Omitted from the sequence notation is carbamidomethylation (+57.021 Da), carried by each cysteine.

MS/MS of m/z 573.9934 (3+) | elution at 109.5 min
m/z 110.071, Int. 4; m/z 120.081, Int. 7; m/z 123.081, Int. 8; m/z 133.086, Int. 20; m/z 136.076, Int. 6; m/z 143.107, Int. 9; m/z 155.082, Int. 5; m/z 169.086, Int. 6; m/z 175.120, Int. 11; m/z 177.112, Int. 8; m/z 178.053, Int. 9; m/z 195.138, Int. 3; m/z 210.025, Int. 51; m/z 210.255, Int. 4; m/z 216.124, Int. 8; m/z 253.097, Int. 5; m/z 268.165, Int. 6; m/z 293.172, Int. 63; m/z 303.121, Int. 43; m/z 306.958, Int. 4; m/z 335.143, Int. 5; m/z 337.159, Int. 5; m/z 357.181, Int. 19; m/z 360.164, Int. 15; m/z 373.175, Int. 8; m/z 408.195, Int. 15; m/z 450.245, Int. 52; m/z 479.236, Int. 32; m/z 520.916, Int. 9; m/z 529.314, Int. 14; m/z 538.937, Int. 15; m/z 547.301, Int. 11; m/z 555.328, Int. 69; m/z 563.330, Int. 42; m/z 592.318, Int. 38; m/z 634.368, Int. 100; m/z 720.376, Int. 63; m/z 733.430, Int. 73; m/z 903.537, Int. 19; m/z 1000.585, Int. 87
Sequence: AAHGAALQPGLVALGAFR
Confidence: 0.99
Mods: none
Elemental formula: C78H126N24O20
Precursor error: +0.2 ppm
Intensity explained: 58%
Backbone bonds with an ion: 11 of 17
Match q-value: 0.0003
Precursor neutral mass: 1718.958 Da
Stretches of unproven order: A1-G4, G10-L11, G15-F17
Annotation:
110.071  immonium H
120.081  immonium F
155.082  internal-PG
169.086  b4 2+
175.120  y1
268.165  internal-PGL
337.159  b4
408.195  b5
450.245  y4
479.236  b6
563.330  y5
592.318  b7
634.368  y6
720.376  b8
733.430  y7
903.537  y9
1000.585  y10

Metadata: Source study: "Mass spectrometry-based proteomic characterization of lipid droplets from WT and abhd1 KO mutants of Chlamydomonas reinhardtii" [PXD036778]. The sample was prepared from Chlamydomonas reinhardtii. Conditions of this sample: material: isolated lipid droplets; treatment: nitrogen starvation; genotype: abhd1-1 knockout. The peptides result from digestion with trypsin. Spectra were acquired on Q Exactive HF.